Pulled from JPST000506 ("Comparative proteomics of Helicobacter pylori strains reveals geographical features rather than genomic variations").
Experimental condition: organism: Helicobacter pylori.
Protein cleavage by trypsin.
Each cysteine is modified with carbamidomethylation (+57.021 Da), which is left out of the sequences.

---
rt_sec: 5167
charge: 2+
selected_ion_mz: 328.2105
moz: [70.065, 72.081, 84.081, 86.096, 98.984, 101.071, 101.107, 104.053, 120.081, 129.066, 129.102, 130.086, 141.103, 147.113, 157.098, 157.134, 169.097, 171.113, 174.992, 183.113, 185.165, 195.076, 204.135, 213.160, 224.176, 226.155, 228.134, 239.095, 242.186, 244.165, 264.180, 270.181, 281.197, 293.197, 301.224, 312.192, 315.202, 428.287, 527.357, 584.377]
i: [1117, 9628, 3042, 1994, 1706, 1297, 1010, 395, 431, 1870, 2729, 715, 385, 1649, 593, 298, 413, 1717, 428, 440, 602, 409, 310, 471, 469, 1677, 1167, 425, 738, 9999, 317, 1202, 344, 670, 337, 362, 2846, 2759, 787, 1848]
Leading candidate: AGVLAPK [high, 99%]
Molecular formula: C30H54N8O8 | Precursor error: -0.0 ppm | Backbone bonds with an ion: 6 of 6 | Order not shown by the fragments: none
Fragment matches:
* 70.065 = imm. P
* 72.081 = imm. V
* 84.081 = imm. K-NH3
* 86.096 = imm. L/I
* 101.071 = a2
* 101.107 = imm. K
* 129.066 = b2
* 129.102 = y1-H2O
* 130.086 = y1-NH3
* 141.103 = internal AP-CO
* 147.113 = y1
* 157.098 = internal GV
* 169.097 = internal AP
* 185.165 = internal VL-CO
* 213.160 = internal VL
* 226.155 = y2-H2O
* 228.134 = b3
* 244.165 = y2
* 264.180 = y5++
* 270.181 = internal GVL
* 315.202 = y3
* 428.287 = y4
* 527.357 = y5
* 584.377 = y6